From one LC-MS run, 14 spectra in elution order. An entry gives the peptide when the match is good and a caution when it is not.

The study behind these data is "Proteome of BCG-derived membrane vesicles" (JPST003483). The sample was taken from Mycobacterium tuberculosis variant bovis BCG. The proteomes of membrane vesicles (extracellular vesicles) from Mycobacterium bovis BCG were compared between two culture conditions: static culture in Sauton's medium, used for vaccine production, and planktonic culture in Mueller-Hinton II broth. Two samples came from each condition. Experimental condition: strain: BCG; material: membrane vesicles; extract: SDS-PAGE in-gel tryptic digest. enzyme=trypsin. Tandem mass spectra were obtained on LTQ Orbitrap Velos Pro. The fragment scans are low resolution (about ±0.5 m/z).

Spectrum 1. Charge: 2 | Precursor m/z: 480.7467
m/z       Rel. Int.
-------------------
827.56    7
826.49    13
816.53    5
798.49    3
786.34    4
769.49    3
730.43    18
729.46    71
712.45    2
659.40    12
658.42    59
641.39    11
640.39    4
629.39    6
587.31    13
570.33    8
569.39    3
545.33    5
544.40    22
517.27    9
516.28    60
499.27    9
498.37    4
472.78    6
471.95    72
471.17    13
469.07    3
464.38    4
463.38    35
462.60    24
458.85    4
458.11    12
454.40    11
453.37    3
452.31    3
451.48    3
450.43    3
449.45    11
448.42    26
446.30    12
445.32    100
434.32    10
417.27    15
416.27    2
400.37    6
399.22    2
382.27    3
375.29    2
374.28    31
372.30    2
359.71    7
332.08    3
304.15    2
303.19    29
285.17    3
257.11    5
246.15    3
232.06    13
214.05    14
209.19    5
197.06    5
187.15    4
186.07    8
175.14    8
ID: [+57.0215]-SSANVAAGAR
Certainty: favoured
Fragment annotation: 175.14 is y(1)+, 246.15 is y(2)+, 374.28 is y(4)+, 445.32 is y(5)+, 544.40 is y(6)+, 658.42 is y(7)+, 729.46 is y(8)+, 816.53 is y(9)+, 232.06 is b(2)+, 417.27 is b(4)+, 516.28 is b(5)+, 587.31 is b(6)+, 786.34 is b(9)+, 712.45 is y(8)-NH3+, 798.49 is y(9)-H2O+, 214.05 is b(2)-H2O+, 399.22 is b(4)-H2O+, 498.37 is b(5)-H2O+, 499.27 is b(5)-NH3+, 569.39 is b(6)-H2O+, 570.33 is b(6)-NH3+, 769.49 is b(9)-NH3+, 303.19 is b(3)+ or y(3)+, 641.39 is b(7)-NH3+ or y(7)-NH3+, 471.95 is parent-H2O++, 375.29 is y(4)+ isotope, 446.30 is y(5)+ isotope, 517.27 is b(5)+ isotope, 545.33 is y(6)+ isotope, 659.40 is y(7)+ isotope, 730.43 is y(8)+ isotope

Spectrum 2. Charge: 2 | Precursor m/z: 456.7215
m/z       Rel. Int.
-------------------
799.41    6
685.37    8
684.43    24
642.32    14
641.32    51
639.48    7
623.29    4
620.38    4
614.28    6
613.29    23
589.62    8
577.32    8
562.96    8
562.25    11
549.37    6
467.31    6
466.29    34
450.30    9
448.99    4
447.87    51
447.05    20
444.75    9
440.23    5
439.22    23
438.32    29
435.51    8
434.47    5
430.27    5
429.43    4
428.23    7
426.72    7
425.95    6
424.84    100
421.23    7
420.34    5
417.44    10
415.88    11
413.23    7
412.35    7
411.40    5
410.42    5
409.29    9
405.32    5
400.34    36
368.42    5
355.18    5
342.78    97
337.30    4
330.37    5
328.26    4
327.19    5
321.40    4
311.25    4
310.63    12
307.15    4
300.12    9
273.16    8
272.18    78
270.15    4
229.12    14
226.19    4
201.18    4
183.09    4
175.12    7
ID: LDAM[+15.9949]GHPR
Certainty: secure
Fragment annotation: 175.12 is y(1)+, 409.29 is y(3)+, 466.29 is y(4)+, 613.29 is y(5)+, 684.43 is y(6)+, 342.78 is y(6)++, 799.41 is y(7)+, 400.34 is y(7)++, 229.12 is b(2)+, 300.12 is b(3)+, 641.32 is b(6)+, 623.29 is b(6)-H2O+, 201.18 is a(2)+, 272.18 is y(2)+ or a(3)+, 447.87 is parent-H2O++, 467.31 is y(4)+ isotope, 614.28 is y(5)+ isotope, 642.32 is b(6)+ isotope, 685.37 is y(6)+ isotope

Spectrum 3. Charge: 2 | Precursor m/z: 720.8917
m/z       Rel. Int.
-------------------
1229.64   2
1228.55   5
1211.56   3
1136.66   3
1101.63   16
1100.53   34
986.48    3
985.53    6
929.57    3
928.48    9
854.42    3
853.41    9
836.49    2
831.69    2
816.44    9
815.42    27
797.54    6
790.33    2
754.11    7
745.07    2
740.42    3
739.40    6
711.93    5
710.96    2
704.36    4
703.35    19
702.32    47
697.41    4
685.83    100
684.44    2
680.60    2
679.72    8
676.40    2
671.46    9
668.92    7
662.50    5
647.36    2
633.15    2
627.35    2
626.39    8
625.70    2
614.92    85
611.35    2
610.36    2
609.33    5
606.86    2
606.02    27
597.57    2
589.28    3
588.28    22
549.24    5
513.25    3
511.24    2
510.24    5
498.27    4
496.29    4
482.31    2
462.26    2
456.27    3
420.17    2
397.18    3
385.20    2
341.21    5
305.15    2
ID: VLQN[+0.9840]GLINPADASK
Certainty: secure
Fragment annotation: 305.15 is y(3)+, 420.17 is y(4)+, 588.28 is y(6)+, 702.32 is y(7)+, 815.42 is y(8)+, 928.48 is y(9)+, 985.53 is y(10)+, 1100.53 is y(11)+, 1228.55 is y(12)+, 614.92 is y(12)++, 671.46 is y(13)++, 341.21 is b(3)+, 456.27 is b(4)+, 513.25 is b(5)+, 626.39 is b(6)+, 739.40 is b(7)+, 853.41 is b(8)+, 1136.66 is b(11)+, 1211.56 is y(12)-NH3+, 606.02 is y(12)-H2O++, 496.29 is b(5)-NH3+, 609.33 is b(6)-NH3+, 836.49 is b(8)-NH3+, 711.93 is parent-H2O++, 589.28 is y(6)+ isotope, 610.36 is b(6)-NH3+ isotope, 627.35 is b(6)+ isotope, 703.35 is y(7)+ isotope, 740.42 is b(7)+ isotope, 816.44 is y(8)+ isotope, 854.42 is b(8)+ isotope, 929.57 is y(9)+ isotope, 986.48 is y(10)+ isotope, 1101.63 is y(11)+ isotope, 1229.64 is y(12)+ isotope

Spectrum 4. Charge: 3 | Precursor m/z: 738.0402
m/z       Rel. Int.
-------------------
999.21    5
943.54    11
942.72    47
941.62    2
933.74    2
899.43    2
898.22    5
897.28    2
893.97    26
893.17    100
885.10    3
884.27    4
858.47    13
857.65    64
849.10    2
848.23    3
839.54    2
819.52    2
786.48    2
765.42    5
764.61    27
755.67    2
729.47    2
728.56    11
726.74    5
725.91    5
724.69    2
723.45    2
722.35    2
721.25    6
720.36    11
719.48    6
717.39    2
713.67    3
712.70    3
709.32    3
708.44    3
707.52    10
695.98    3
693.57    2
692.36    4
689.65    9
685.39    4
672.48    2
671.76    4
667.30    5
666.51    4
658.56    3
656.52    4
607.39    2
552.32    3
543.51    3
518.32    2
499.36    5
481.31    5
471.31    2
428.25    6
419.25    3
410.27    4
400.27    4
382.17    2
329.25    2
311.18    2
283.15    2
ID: AGSLVAWNAEQSGH[+57.0215]TQVPFR
Certainty: uncertain
Fragment annotation: 419.25 is y(3)+, 518.32 is y(4)+, 607.39 is y(10)++, 707.52 is y(12)++, 764.61 is y(13)++, 857.65 is y(14)++, 893.17 is y(15)++, 942.72 is y(16)++, 329.25 is b(4)+, 428.25 is b(5)+, 499.36 is b(6)+, 685.39 is b(7)+, 311.18 is b(4)-H2O+, 410.27 is b(5)-H2O+, 481.31 is b(6)-H2O+

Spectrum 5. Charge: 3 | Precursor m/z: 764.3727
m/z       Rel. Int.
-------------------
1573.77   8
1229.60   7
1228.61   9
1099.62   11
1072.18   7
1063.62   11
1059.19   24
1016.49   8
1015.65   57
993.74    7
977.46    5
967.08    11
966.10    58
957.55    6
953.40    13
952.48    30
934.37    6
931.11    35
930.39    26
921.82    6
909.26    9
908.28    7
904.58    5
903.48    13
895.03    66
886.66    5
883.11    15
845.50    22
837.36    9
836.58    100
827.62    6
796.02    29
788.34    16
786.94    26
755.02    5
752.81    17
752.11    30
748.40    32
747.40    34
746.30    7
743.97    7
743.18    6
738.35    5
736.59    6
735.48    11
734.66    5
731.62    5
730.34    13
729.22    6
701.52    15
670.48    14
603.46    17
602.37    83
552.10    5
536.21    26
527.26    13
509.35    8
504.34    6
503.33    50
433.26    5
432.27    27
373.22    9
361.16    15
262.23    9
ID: PALGSTPDNVFEC[+57.0215]DSVVAAVSR
Certainty: secure
Fragment annotation: 262.23 is y(2)+, 361.16 is y(3)+, 432.27 is y(4)+, 503.33 is y(5)+, 602.37 is y(6)+, 701.52 is y(7)+, 788.34 is y(8)+, 903.48 is y(9)+, 1063.62 is y(10)+, 670.48 is y(12)++, 883.11 is y(16)++, 527.26 is b(6)+, 952.48 is b(10)+, 1099.62 is b(11)+, 1228.61 is b(12)+, 752.81 is b(14)++, 796.02 is b(15)++, 845.50 is b(16)++, 895.03 is b(17)++, 930.39 is b(18)++, 966.10 is b(19)++, 1015.65 is b(20)++, 1059.19 is b(21)++, 509.35 is b(6)-H2O+, 934.37 is b(10)-H2O+, 786.94 is b(15)-H2O++, 836.58 is b(16)-H2O++, 433.26 is y(4)+ isotope, 504.34 is y(5)+ isotope, 603.46 is y(6)+ isotope, 904.58 is y(9)+ isotope, 953.40 is b(10)+ isotope, 1229.60 is b(12)+ isotope

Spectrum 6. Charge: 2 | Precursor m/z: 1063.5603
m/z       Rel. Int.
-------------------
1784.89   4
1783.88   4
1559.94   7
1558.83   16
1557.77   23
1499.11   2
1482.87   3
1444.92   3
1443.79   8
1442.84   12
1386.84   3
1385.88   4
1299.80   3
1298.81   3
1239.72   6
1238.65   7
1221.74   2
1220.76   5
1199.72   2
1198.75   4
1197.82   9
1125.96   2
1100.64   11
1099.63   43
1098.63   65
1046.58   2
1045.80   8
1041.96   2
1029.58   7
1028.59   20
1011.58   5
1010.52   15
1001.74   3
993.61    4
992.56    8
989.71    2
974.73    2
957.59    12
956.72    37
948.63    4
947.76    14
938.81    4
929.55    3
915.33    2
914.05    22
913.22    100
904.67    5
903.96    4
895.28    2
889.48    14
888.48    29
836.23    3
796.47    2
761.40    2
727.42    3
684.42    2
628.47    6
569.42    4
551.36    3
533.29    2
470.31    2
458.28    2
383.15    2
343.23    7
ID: LTSPGIN[+0.9840]GSTVPLPYGLDPAR
Certainty: secure
Fragment annotation: 343.23 is y(3)+, 458.28 is y(4)+, 628.47 is y(6)+, 888.48 is y(8)+, 1001.74 is y(9)+, 1098.63 is y(10)+, 1197.82 is y(11)+, 1298.81 is y(12)+, 1385.88 is y(13)+, 1442.84 is y(14)+, 1557.77 is y(15)+, 913.22 is y(18)++, 956.72 is y(19)++, 569.42 is b(6)+, 684.42 is b(7)+, 929.55 is b(10)+, 1028.59 is b(11)+, 1238.65 is b(13)+, 1783.88 is b(18)+, 903.96 is y(18)-H2O++, 947.76 is y(19)-H2O++, 551.36 is b(6)-H2O+, 1010.52 is b(11)-H2O+, 1220.76 is b(13)-H2O+, 889.48 is y(8)+ isotope, 1029.58 is b(11)+ isotope, 1099.63 is y(10)+ isotope, 1198.75 is y(11)+ isotope, 1239.72 is b(13)+ isotope, 1299.80 is y(12)+ isotope, 1386.84 is y(13)+ isotope, 1443.79 is y(14)+ isotope, 1558.83 is y(15)+ isotope, 1784.89 is b(18)+ isotope

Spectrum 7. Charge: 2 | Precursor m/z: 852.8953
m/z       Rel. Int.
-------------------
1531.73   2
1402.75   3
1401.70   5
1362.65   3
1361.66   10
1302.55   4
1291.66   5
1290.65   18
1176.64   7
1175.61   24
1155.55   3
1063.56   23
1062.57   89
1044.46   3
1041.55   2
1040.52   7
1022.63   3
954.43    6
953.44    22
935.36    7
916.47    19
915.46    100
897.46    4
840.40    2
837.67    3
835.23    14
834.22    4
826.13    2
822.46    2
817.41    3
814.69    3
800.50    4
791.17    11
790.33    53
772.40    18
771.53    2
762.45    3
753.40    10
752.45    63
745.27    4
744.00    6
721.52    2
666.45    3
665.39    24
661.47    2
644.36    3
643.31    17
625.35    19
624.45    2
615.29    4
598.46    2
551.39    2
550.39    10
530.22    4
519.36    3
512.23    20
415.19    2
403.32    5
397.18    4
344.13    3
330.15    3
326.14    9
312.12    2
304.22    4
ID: EAE[+14.0157]ADLFYSDFVER
Certainty: uncertain
Runners-up: E[+14.0157]AEADLFYSDFVER (uncertain)
Positional isomers that this scan does not fully resolve.
Fragment annotation for the first candidate: 304.22 is y(2)+, 403.32 is y(3)+, 550.39 is y(4)+, 665.39 is y(5)+, 752.45 is y(6)+, 915.46 is y(7)+, 1062.57 is y(8)+, 1175.61 is y(9)+, 1290.65 is y(10)+, 1361.66 is y(11)+, 344.13 is b(3)+, 415.19 is b(4)+, 530.22 is b(5)+, 643.31 is b(6)+, 790.33 is b(7)+, 953.44 is b(8)+, 1040.52 is b(9)+, 1155.55 is b(10)+, 1302.55 is b(11)+, 1401.70 is b(12)+, 897.46 is y(7)-H2O+, 1044.46 is y(8)-H2O+, 326.14 is b(3)-H2O+, 397.18 is b(4)-H2O+, 512.23 is b(5)-H2O+, 625.35 is b(6)-H2O+, 772.40 is b(7)-H2O+, 935.36 is b(8)-H2O+, 1022.63 is b(9)-H2O+, 615.29 is a(6)+, 762.45 is a(7)+, 551.39 is y(4)+ isotope, 644.36 is b(6)+ isotope, 666.45 is y(5)+ isotope, 753.40 is y(6)+ isotope, 791.17 is b(7)+ isotope, 916.47 is y(7)+ isotope, 954.43 is b(8)+ isotope, 1041.55 is b(9)+ isotope, 1063.56 is y(8)+ isotope, 1176.64 is y(9)+ isotope, 1291.66 is y(10)+ isotope, 1362.65 is y(11)+ isotope, 1402.75 is b(12)+ isotope

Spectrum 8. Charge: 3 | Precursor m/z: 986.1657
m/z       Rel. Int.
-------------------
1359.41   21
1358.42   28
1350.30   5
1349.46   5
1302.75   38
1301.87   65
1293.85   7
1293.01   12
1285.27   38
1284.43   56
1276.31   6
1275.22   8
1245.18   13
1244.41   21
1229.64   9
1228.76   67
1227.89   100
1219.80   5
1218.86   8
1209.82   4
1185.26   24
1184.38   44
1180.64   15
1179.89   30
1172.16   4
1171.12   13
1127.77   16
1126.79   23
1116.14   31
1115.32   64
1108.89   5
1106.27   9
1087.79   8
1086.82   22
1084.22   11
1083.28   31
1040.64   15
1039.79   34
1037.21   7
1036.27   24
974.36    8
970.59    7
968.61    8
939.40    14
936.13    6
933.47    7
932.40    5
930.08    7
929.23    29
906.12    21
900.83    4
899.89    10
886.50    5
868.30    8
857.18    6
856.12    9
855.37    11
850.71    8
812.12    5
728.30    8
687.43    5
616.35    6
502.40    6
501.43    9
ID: AAVIDEEGTLTFSELDEAAHAVAN[+0.9840]GLLAK
Certainty: probable
Fragment annotation: 501.43 is y(5)+, 616.35 is y(6)+, 687.43 is y(7)+, 812.12 is y(16)++, 855.37 is y(17)++, 929.23 is y(18)++, 1036.27 is y(20)++, 1086.82 is y(21)++, 1115.32 is y(22)++, 1179.89 is y(23)++, 1244.41 is y(24)++, 1301.87 is y(25)++, 1358.42 is y(26)++, 906.12 is y(26)+++, 728.30 is b(7)+, 886.50 is b(9)+, 970.59 is y(19)-H2O++, 1106.27 is y(22)-H2O++, 1126.79 is b(22)-H2O++

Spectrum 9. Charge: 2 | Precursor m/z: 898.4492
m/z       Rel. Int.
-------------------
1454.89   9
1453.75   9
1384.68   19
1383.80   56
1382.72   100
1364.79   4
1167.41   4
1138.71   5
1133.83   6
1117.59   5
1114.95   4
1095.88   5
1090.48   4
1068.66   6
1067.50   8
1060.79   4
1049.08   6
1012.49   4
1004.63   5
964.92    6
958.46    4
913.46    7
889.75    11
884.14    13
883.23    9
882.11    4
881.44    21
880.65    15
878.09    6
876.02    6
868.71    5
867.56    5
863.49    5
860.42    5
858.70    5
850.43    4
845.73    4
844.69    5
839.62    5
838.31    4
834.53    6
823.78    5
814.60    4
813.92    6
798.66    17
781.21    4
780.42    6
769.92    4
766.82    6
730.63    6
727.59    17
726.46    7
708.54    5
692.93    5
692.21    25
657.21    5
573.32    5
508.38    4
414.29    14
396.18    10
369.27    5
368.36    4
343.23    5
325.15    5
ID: SLAAAPFADILW[+31.9898]METK
Certainty: uncertain
Runners-up: SLAAAPFADILWM[+31.9898]ETK (outside chance)
Positional isomers that this scan does not fully resolve.
Fragment annotation for the first candidate: 508.38 is y(4)+, 726.46 is y(5)+, 1067.50 is y(8)+, 1138.71 is y(9)+, 1382.72 is y(11)+, 692.21 is y(11)++, 1453.75 is y(12)+, 727.59 is y(12)++, 798.66 is y(14)++, 343.23 is b(4)+, 414.29 is b(5)+, 1364.79 is y(11)-H2O+, 325.15 is b(4)-H2O+, 396.18 is b(5)-H2O+, 889.75 is parent-H2O++, 1068.66 is y(8)+ isotope, 1383.80 is y(11)+ isotope, 1454.89 is y(12)+ isotope

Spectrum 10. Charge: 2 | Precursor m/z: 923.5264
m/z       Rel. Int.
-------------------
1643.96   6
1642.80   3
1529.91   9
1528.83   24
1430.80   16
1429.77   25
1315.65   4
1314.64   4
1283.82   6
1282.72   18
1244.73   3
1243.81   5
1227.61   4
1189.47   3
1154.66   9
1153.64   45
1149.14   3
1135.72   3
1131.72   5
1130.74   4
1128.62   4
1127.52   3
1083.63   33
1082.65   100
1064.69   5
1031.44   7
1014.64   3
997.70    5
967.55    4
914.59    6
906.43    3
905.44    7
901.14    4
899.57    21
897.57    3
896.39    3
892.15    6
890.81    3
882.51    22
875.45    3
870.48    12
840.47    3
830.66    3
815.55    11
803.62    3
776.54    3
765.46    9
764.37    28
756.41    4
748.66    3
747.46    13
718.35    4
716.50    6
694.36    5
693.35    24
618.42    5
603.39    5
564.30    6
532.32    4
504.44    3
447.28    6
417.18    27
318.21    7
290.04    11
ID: [+57.0215]-FIVFEAPAVVLATGGIGK
Certainty: favoured
Fragment annotation: 532.32 is y(6)+, 603.39 is y(7)+, 716.50 is y(8)+, 815.55 is y(9)+, 1082.65 is y(12)+, 1153.64 is y(13)+, 1282.72 is y(14)+, 1429.77 is y(15)+, 1528.83 is y(16)+, 318.21 is b(2)+, 417.18 is b(3)+, 564.30 is b(4)+, 693.35 is b(5)+, 764.37 is b(6)+, 1031.44 is b(9)+, 1130.74 is b(10)+, 1243.81 is b(11)+, 1314.64 is b(12)+, 1642.80 is b(16)+, 967.55 is y(11)-H2O+, 1064.69 is y(12)-H2O+, 1135.72 is y(13)-H2O+, 290.04 is a(2)+, 694.36 is b(5)+ isotope, 765.46 is b(6)+ isotope, 1083.63 is y(12)+ isotope, 1154.66 is y(13)+ isotope, 1244.73 is b(11)+ isotope, 1283.82 is y(14)+ isotope, 1315.65 is b(12)+ isotope, 1430.80 is y(15)+ isotope

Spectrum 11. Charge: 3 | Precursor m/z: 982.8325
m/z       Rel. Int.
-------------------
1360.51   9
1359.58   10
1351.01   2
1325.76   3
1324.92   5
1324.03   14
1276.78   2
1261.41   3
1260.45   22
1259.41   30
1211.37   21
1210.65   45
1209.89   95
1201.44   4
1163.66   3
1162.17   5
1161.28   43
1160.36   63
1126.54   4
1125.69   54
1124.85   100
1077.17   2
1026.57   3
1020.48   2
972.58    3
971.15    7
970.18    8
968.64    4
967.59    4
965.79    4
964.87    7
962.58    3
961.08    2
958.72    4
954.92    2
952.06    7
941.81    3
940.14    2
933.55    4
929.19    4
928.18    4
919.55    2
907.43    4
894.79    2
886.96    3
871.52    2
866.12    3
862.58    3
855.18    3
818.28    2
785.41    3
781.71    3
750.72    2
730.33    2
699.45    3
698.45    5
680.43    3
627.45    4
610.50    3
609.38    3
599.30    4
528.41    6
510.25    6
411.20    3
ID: EVAEVVAPVLGWTAADIDREVAN[+0.9840]YMAR
Certainty: uncertain
Runners-up: EVAEVVAPVLGWTAADIDREVANYMAR via the M+1 peak (outside chance)
Either deamidation, or the instrument picked a heavier isotope.
Fragment annotation for the first candidate: 1124.85 is y(20)++, 1160.36 is y(21)++, 1209.89 is y(22)++, 1259.41 is y(23)++, 1324.03 is y(24)++, 1359.58 is y(25)++, 528.41 is b(5)+, 627.45 is b(6)+, 698.45 is b(7)+, 609.38 is b(6)-H2O+, 680.43 is b(7)-H2O+, 699.45 is b(7)+ isotope

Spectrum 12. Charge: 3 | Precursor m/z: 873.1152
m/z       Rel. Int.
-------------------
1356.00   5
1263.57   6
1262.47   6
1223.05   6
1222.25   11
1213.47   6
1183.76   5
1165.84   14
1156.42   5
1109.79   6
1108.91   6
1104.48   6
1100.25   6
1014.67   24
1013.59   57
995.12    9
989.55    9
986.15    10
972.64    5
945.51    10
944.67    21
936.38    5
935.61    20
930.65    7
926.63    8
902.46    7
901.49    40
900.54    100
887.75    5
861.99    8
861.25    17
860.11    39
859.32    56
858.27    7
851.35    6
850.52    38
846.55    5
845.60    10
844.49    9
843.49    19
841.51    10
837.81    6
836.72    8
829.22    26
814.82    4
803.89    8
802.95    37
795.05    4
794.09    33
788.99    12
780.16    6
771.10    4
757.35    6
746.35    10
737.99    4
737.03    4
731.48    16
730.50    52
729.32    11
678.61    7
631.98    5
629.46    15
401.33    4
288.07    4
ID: KLDTDTWEDGTN[+0.9840]GGLLGITDLLLR
Certainty: probable
Fragment annotation: 288.07 is y(2)+, 401.33 is y(3)+, 629.46 is y(5)+, 730.50 is y(6)+, 843.49 is y(7)+, 900.54 is y(8)+, 1013.59 is y(9)+, 1183.76 is y(11)+, 678.61 is y(13)++, 729.32 is y(14)++, 757.35 is y(15)++, 972.64 is y(18)++, 989.55 is b(8)+, 1104.48 is b(9)+, 1262.47 is b(11)+, 631.98 is b(11)++, 746.35 is b(14)++, 802.95 is b(15)++, 859.32 is b(16)++, 944.67 is b(18)++, 995.12 is b(19)++, 1108.91 is b(21)++, 1165.84 is b(22)++, 1222.25 is b(23)++, 794.09 is b(15)-H2O++, 850.52 is b(16)-H2O++, 935.61 is b(18)-H2O++, 986.15 is b(19)-H2O++, 731.48 is y(6)+ isotope, 844.49 is y(7)+ isotope, 901.49 is y(8)+ isotope, 1014.67 is y(9)+ isotope, 1263.57 is b(11)+ isotope

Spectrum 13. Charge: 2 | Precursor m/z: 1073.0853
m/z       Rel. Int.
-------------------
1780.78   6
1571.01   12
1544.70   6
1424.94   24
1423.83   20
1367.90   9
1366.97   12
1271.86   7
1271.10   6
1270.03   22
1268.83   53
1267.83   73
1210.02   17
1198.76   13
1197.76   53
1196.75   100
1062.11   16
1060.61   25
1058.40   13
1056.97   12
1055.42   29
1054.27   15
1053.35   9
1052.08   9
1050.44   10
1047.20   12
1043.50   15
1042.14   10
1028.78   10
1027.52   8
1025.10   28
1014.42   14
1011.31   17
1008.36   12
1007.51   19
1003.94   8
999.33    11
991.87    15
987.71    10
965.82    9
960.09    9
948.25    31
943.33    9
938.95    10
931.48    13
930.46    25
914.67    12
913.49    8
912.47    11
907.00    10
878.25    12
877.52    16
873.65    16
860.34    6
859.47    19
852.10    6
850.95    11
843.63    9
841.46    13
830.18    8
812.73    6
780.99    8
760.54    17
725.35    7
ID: DQATASFGVAPLLLWQVATR via the M+1 peak
Certainty: probable
Fragment annotation: 760.54 is y(6)+, 873.65 is y(7)+, 1196.75 is y(10)+, 1267.83 is y(11)+, 1366.97 is y(12)+, 1423.83 is y(13)+, 877.52 is b(9)+, 948.25 is b(10)+, 1271.86 is b(13)+, 859.47 is b(9)-H2O+, 930.46 is b(10)-H2O+, 1027.52 is b(11)-H2O+, 1571.01 is y(14)+ or b(15)+, 1197.76 is y(10)+ isotope, 1268.83 is y(11)+ isotope, 1367.90 is y(12)+ isotope

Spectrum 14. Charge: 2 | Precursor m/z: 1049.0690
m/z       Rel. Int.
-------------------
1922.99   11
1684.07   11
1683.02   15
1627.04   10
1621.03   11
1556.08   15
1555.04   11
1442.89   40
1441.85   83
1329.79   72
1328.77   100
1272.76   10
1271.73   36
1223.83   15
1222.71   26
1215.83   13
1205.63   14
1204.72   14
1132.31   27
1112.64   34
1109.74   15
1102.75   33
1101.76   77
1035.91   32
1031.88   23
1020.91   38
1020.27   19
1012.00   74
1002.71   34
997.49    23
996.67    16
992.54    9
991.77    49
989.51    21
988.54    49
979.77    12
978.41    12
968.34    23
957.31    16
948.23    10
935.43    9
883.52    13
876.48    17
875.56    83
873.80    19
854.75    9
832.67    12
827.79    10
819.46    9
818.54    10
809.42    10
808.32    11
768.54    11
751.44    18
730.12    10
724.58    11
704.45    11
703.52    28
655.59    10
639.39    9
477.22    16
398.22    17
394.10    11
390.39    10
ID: GGN[+0.9840]NAGAILGGIIIGDLLSGGTR
Certainty: uncertain
Runners-up: GGNN[+0.9840]AGAILGGIIIGDLLSGGTR (outside chance)
Positional isomers that this scan does not fully resolve.
Fragment annotation for the first candidate: 390.39 is y(4)+, 477.22 is y(5)+, 703.52 is y(7)+, 818.54 is y(8)+, 875.56 is y(9)+, 988.54 is y(10)+, 1101.76 is y(11)+, 1271.73 is y(13)+, 1328.77 is y(14)+, 1441.85 is y(15)+, 1555.04 is y(16)+, 1683.02 is y(18)+, 1020.91 is y(22)++, 883.52 is b(11)+, 996.67 is b(12)+, 1109.74 is b(13)+, 1222.71 is b(14)+, 1621.03 is b(18)+, 1922.99 is b(22)+, 398.22 is b(5)-NH3+, 639.39 is b(8)-NH3+, 751.44 is b(9)-H2O+, 1204.72 is b(14)-H2O+, 1205.63 is b(14)-NH3+, 704.45 is y(7)+ isotope, 876.48 is y(9)+ isotope, 989.51 is y(10)+ isotope, 1102.75 is y(11)+ isotope, 1223.83 is b(14)+ isotope, 1272.76 is y(13)+ isotope, 1329.79 is y(14)+ isotope, 1442.89 is y(15)+ isotope, 1684.07 is y(18)+ isotope